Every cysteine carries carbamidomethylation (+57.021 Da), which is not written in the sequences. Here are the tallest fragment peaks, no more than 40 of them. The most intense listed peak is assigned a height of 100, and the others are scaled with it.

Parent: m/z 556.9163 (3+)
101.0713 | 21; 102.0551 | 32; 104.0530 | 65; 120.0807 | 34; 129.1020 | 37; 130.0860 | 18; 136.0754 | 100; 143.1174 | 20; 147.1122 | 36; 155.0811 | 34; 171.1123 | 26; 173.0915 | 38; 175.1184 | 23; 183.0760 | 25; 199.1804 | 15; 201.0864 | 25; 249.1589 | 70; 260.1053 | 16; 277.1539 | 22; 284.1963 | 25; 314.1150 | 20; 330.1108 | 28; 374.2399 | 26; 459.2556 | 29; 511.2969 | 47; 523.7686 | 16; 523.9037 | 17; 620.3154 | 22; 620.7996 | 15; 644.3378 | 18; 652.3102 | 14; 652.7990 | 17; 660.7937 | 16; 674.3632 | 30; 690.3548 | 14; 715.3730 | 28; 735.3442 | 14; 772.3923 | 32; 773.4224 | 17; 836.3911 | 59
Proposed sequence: EAM[+15.9949]QM[+15.9949]GSEVYHNLK
Probability: 0.99
Runners-up: n/a
Modifications: oxidation on M3 and oxidation on M5; Precursor error: -0.8 ppm; Share of listed intensity explained: 51%; Organism: Marchantia polymorpha; Measured neutral mass: 1667.727 Da
Matched peaks:
| m/z | ion |
|---|---|
| 147.1122 | y1 +K |
| 374.2399 | y3 +NL |
| 511.2969 | y4 +H |
| 674.3632 | y5 +Y |
| 773.4224 | y6 +V |
| 523.7686 | y9²⁺ +GSE |
| 201.0864 | b2 +EA |
| 129.1020 | y1-H2O |
| 130.0860 | y1-NH3 |
| 652.3102 | y11-H2O²⁺ |
| 652.7990 | y11-NH3²⁺ |
| 183.0760 | b2-H2O |
| 330.1108 | b3-H2O |
| 102.0551 | a1 |
| 173.0915 | a2 |
| 101.0713 | imm. Q |
| 104.0530 | imm. M |
| 136.0754 | imm. Y |

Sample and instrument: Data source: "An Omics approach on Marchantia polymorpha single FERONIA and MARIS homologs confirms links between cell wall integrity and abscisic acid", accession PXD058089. Organism: Marchantia polymorpha. The protease here was trypsin. The instrument was Q Exactive Plus, and the fragmentation method was HCD.